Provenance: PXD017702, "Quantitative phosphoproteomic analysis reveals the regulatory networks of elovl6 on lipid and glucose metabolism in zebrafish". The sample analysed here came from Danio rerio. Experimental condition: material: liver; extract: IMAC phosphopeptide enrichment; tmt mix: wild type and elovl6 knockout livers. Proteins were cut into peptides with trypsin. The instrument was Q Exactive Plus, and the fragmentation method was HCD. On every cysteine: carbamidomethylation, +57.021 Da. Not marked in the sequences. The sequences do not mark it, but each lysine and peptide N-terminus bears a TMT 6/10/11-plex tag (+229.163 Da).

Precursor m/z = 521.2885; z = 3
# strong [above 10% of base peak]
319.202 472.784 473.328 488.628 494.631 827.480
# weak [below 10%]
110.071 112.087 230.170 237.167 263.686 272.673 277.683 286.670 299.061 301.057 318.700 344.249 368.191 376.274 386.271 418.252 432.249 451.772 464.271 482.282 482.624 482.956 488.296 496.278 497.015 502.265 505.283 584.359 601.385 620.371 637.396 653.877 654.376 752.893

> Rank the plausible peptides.
RPAT[+79.9663]PEQPK
Assignment confidence: 99%

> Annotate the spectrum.
112.09: imm. R-NH3
230.17: intact tag
237.17: y(2)++
277.68: b(3)++
319.20: b(4)-H3PO4++
368.19: b(4)++
376.27: y(1)
386.27: b(1)
432.25: b(6)-H3PO4++
473.33: y(2)
488.63: precursor-H3PO4+++
496.28: b(7)-H3PO4++
584.36: y(3)-NH3
601.39: y(3)
637.40: b(4)-H3PO4
827.48: y(5)

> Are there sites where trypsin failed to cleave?
Missed cleavages: none.

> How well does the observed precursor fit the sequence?
m/z calculated: 521.2883. Resulting error: +0.4 ppm.